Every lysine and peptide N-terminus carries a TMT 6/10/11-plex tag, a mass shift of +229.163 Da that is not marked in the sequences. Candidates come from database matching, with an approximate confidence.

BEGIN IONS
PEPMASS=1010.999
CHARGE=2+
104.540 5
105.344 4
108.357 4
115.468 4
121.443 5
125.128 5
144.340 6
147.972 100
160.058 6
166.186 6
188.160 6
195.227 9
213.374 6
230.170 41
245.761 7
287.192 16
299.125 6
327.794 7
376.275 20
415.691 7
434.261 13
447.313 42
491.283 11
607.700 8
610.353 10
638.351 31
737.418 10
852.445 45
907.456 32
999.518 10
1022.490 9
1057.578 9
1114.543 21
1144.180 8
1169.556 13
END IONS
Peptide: GFGFVDFN[Deamidated]SEEDAK
Certainty: very high
Other contenders: none close
Mods: deamidation on N8; Formula: C86[13C]8H135N17[15N]2O30; Order not shown by the fragments: S9-D12
Ion assignments:
376.275: y1
447.313: y2
907.456: y6
1022.490: y7
1169.556: y8
287.192: b1
434.261: b2
491.283: b3
638.351: b4
737.418: b5
852.445: b6
999.518: b7
1114.543: b8
610.353: a4
230.170: whole tag

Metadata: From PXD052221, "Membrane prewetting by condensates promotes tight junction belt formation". Origin (species): Canis lupus familiaris. Recorded for this sample: strain: MDCK-II. Peptides were generated by digestion with trypsin. The peptides were measured on Orbitrap Fusion Lumos.